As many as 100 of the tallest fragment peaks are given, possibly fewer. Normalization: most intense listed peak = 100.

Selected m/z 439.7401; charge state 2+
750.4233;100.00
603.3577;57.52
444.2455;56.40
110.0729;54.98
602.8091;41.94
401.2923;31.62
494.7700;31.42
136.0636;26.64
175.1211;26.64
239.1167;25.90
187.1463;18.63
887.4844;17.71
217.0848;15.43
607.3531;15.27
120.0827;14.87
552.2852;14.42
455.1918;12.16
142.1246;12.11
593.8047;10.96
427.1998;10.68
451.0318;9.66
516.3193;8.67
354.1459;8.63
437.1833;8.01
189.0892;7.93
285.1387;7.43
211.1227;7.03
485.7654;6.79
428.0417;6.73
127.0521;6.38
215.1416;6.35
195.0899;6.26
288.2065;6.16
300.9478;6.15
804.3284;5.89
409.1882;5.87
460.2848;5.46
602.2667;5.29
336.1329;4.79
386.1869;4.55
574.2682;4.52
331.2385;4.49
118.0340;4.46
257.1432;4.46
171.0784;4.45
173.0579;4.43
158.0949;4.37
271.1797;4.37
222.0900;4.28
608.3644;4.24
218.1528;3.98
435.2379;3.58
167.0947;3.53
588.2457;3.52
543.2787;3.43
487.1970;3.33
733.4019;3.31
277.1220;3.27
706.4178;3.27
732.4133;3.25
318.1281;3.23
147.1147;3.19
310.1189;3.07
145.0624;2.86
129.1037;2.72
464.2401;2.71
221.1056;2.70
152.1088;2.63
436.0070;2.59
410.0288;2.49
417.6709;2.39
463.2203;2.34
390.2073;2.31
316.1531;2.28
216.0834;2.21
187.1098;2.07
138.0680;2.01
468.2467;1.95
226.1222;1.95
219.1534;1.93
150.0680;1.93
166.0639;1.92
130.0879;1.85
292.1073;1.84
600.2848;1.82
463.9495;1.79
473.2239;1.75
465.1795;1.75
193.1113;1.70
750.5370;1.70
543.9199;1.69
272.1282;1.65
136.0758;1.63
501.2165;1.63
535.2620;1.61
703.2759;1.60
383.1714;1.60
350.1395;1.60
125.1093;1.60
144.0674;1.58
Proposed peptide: GDVFELAK
Reliability: very likely, 90%
Elemental formula: C40H63N9O13
Monoisotopic mass: 877.4545 Da
Matched intensity: 7%
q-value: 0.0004
Precursor neutral mass: 877.466 Da
Residues whose order the peaks leave open: G1-D2
Peak identities:
imm(F) 120.0827
y1-H2O 129.1037
y1-NH3 130.0879
a2 145.0624
y1 147.1147
b2 173.0579
y2 218.1528
b3 272.1282
y3 331.2385
y4 460.2848
y5 607.3531
y6 706.4178

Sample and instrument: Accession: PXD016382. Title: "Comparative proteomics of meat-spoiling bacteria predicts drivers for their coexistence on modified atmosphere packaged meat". Conditions of this sample: material: bacterial cells; medium: meat simulation medium; time: exponential growth phase. The digestion used trypsin. Instrument = Q Exactive HF-X; fragmentation = HCD.